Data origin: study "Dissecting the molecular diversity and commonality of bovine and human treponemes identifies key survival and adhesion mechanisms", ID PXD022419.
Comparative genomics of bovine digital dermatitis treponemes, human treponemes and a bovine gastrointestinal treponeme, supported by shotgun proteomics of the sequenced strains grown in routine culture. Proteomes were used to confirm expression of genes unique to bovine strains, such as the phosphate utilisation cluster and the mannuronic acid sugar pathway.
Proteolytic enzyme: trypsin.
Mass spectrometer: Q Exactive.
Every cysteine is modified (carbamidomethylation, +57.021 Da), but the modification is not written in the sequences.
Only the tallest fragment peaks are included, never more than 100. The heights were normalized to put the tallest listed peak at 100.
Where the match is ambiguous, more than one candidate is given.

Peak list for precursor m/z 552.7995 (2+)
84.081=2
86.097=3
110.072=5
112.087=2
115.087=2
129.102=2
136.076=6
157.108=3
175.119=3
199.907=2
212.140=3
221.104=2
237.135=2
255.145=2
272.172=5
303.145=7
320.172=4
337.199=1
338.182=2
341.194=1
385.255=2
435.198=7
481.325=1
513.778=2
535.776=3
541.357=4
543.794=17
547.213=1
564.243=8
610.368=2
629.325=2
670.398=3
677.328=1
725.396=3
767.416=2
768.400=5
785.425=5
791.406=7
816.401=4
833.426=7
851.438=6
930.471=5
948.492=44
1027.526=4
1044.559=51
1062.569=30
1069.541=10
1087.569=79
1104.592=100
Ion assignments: 175.12: y1+ | 272.17: y2+ | 541.36: y4+ | 670.40: y5+ | 785.43: y6+ | 320.17: b2+ | 435.20: b3+ | 564.24: b4+ | 677.33: b5+ | 833.43: b6+ | 930.47: b7+ | 157.11: y1-H2O+ | 255.15: y2-NH3+ | 767.42: y6-H2O+ | 768.40: y6-NH3+ | 303.15: b2-NH3+ | 547.21: b4-NH3+ | 816.40: b6-NH3+ | 543.79: p-H2O++ | 1104.59: p+ | 86.10: imm L/I | 112.09: imm R-NH3 | 136.08: imm Y
Possible sequences:
- YRDEIRPR	0.99
Modified residues: none
Formula: C47H77N17O14
Bonds covered: 6 of 7
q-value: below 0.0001
Order not fixed by the main ion series: Y1-R2